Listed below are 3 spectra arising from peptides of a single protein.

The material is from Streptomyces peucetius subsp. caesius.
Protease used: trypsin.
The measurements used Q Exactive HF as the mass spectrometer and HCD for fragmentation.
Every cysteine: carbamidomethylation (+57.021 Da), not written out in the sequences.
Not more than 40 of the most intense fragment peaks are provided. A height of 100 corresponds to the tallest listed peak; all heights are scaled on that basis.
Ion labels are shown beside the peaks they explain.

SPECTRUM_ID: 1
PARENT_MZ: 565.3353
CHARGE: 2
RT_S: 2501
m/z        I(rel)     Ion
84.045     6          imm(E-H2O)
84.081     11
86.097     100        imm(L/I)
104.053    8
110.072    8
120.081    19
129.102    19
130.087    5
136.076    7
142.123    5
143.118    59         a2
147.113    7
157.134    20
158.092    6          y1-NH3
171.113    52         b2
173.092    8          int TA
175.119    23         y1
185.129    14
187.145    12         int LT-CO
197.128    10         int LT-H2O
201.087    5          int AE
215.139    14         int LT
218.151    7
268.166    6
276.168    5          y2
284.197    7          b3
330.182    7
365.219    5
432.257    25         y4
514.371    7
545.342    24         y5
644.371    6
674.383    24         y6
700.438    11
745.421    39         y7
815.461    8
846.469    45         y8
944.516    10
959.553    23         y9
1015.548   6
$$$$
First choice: AVLTAELGVTR
Estimated probability: 0.99
Alternatives: none found

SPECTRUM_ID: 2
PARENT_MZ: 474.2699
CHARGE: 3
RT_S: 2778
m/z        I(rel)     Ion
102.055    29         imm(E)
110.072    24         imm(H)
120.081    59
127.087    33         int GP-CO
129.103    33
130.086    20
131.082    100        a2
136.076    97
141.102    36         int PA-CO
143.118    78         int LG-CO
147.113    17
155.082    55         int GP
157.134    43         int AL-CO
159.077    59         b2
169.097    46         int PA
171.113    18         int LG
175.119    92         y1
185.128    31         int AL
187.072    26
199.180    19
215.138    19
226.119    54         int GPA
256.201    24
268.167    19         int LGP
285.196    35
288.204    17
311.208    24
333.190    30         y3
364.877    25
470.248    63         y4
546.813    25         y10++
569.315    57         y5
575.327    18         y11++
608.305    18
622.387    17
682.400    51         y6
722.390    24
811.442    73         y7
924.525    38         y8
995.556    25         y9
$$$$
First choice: SALGPALELVHTGR
Estimated probability: 0.99
Alternatives: none found

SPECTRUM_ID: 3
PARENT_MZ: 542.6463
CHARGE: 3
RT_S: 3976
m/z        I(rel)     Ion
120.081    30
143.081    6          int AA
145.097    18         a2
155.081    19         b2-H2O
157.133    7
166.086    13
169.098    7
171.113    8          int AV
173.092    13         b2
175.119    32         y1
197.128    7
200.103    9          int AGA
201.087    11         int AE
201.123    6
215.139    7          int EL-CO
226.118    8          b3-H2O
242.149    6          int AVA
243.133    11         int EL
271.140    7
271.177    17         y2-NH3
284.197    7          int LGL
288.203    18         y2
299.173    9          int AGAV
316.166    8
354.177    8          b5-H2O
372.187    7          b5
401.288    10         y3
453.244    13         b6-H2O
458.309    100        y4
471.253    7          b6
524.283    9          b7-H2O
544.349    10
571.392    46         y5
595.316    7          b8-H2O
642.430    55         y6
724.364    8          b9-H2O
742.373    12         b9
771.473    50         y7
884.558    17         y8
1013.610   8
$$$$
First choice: ATAGAVAAELEALGLIR
Estimated probability: 0.99
Alternatives: none found

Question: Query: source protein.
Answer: ROK family protein (OGH68_04140, A0ABY6I177).

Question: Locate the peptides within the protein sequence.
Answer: SALGPALELVHTGR (17-30), AVLTAELGVTR (35-45), ATAGAVAAELEALGLIR (46-62).

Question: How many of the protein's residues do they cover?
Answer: 42 of 404 residues; coverage 10%.